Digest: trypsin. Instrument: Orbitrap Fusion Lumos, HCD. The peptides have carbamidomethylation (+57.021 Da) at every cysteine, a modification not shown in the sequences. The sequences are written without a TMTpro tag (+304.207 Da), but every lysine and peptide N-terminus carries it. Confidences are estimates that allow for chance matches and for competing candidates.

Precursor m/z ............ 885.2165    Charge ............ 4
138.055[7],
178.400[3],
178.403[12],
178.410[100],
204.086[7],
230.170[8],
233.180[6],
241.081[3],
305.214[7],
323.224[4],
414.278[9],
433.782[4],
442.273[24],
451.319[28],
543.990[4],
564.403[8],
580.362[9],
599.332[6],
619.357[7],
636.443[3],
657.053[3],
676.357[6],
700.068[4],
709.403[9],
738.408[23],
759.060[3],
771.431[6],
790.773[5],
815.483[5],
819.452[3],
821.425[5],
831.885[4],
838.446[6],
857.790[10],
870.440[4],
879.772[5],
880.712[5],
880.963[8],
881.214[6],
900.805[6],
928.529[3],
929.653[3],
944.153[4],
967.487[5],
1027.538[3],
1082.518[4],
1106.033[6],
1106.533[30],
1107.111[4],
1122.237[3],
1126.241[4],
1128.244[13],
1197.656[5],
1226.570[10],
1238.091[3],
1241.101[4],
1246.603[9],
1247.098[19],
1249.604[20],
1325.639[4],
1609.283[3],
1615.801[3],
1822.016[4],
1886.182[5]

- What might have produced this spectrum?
    KESEDKPEIEDVGSDEEEEK	0.99

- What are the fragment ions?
  305.214 [intact tag]; 433.782 [b2++]; 451.319 [y1+]; 543.990 [b6+++]; 580.362 [y2+]; 599.332 [b5++]; 619.357 [b8+++]; 657.053 [b9+++]; 700.068 [b10+++]; 709.403 [y3+]; 738.408 [b11+++]; 771.431 [b12+++]; 815.483 [b6++]; 819.452 [b14+++]; 821.425 [y4-NH3+]; 838.446 [y4+]; 857.790 [b15+++]; 880.712 [precursor-H2O++++]; 880.963 [precursor-NH3++++]; 881.214 [precursor-NH3++++ M+1]; 900.805 [b16+++]; 928.529 [b8++]; 967.487 [y5+]; 1082.518 [y6+]; 1107.111 [b11++]; 1197.656 [b5+]; 1226.570 [y8+]; 1325.639 [y9+]

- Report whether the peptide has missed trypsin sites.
  missed=1; after K1.

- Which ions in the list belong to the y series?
  y1, y2, y3, y4, y5, y6, y8 and y9.

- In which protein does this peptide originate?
  Heat shock protein HSP 90-alpha (HSP90AA1, P07900), residues 250 to 269.